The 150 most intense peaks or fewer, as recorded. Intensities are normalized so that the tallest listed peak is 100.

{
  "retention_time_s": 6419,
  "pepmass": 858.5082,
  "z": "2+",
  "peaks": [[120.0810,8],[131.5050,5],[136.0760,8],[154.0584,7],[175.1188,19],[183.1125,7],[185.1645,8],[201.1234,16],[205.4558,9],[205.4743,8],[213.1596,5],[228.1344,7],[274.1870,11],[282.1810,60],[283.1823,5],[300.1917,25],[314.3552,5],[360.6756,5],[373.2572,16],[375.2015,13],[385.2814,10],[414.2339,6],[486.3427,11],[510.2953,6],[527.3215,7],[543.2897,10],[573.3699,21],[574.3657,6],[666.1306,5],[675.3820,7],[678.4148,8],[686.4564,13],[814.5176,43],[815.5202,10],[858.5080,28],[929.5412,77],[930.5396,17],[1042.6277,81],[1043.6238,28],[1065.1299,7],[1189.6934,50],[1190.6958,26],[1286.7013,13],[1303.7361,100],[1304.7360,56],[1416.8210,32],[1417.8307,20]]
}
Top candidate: ISVINFLDQLSLVVR - 99%
Elemental formula: C79H134N20O22
Bonds covered: 13 of 14
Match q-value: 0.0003
From protein: EKC/KEOPS complex subunit LAGE3 (LAGE3, Q14657)
Species: Homo sapiens
Order taken from the database: I1-S2
What each peak is:
  120.0810 immonium F
  175.1188 y1
  183.1125 b2-H2O
  185.1645 int VI-CO
  201.1234 b2
  213.1596 int VI
  228.1344 int IN
  274.1870 y2
  282.1810 b3-H2O
  283.1823 b3-H2O 13C
  300.1917 b3
  373.2572 y3
  375.2015 int INF
  414.2339 int SVIN
  486.3427 y4
  510.2953 b5-NH3
  527.3215 b5
  573.3699 y5
  686.4564 y6
  814.5176 y7
  815.5202 y7 13C
  858.5080 precursor++
  929.5412 y8
  930.5396 y8 13C
  1042.6277 y9
  1043.6238 y9 13C
  1189.6934 y10
  1190.6958 y10 13C
  1286.7013 y11-NH3
  1303.7361 y11
  1304.7360 y11 13C
  1416.8210 y12
  1417.8307 y12 13C

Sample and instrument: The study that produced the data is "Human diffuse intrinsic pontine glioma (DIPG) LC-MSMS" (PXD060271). Sample: Homo sapiens. Cleavage enzyme: trypsin. Note that the data were acquired on Q Exactive HF with HCD fragmentation.